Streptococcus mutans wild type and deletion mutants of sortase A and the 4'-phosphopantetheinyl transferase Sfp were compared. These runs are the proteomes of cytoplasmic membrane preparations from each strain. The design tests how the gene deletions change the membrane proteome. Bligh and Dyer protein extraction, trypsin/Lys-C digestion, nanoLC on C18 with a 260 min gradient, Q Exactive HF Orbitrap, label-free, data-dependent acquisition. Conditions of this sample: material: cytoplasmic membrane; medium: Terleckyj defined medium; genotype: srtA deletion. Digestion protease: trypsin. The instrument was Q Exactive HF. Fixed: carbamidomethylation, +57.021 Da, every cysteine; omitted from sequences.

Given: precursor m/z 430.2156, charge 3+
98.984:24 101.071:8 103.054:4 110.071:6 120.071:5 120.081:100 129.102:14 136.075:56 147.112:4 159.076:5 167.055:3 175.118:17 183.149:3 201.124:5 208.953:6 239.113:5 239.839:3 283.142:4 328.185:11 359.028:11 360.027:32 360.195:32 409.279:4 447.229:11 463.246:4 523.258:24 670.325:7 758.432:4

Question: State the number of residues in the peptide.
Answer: Length: 10 residues.

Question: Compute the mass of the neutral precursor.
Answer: Taking the proton mass 1.00728 off the m/z and then multiplying by 3 gives 1287.625 Da.

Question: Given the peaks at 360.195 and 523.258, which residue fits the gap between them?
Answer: The spacing comes out at 163.063. That corresponds to tyrosine (Y), residue mass 163.063.

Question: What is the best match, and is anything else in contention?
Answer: VDLYQFYGQR
Confidence: confident

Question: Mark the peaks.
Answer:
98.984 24 ?
101.071 8 imm. Q
103.054 4 ?
110.071 6 ?
120.071 5 ?
120.081 100 imm. F
129.102 14 ?
136.075 56 imm. Y
147.112 4 ?
159.076 5 ?
167.055 3 ?
175.118 17 y1
183.149 3 ?
201.124 5 ?
208.953 6 ?
239.113 5 ?
239.839 3 ?
283.142 4 ?
328.185 11 b3
359.028 11 ?
360.027 32 ?
360.195 32 y3
409.279 4 ?
447.229 11 ?
463.246 4 ?
523.258 24 y4
670.325 7 y5
758.432 4 ?

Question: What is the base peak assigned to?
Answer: That peak, m/z 120.081, is imm. F: the immonium ion of phenylalanine.

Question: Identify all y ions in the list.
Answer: y1, y3, y4 and y5.

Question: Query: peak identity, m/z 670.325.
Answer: The peak at m/z 670.325 is assigned to y5, which represents the last 5 residues (FYGQR), charge 1+.